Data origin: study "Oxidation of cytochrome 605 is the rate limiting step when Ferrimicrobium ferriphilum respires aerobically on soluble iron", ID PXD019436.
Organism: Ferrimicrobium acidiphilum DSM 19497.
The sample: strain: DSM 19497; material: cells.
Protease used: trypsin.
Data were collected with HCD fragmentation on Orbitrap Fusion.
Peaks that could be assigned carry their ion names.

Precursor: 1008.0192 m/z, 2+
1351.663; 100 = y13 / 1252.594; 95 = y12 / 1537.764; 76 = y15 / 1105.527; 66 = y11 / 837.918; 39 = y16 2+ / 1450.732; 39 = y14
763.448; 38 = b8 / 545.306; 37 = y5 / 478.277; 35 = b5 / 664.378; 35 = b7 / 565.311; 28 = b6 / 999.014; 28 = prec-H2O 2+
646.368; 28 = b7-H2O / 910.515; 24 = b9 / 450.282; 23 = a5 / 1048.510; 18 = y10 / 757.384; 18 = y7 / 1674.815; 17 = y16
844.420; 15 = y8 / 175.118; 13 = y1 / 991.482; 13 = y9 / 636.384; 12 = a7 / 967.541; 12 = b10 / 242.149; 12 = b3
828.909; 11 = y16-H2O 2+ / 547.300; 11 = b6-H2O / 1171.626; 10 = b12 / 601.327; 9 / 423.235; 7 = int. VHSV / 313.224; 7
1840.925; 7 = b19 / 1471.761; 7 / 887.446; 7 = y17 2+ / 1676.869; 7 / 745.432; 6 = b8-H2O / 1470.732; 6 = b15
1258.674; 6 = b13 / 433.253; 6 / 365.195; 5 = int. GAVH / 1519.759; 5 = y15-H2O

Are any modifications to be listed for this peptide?
No reportable modification.

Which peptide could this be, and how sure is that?
IGAVHSVVFGGFSPDALADR (confident)

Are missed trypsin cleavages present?
Zero missed sites.

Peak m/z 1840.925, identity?
What appears at m/z 1840.925 is b19, namely the first 19 residues (IGAVHSVVFGGFSPDALAD), charge 1+.

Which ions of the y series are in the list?
y1, y5, y7, y8, y9, y10, y11, y12, y13, y14, y15, y16 and y17.

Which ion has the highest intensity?
That peak, m/z 1351.663, is y13: the last 13 residues (VFGGFSPDALADR), charge 1+.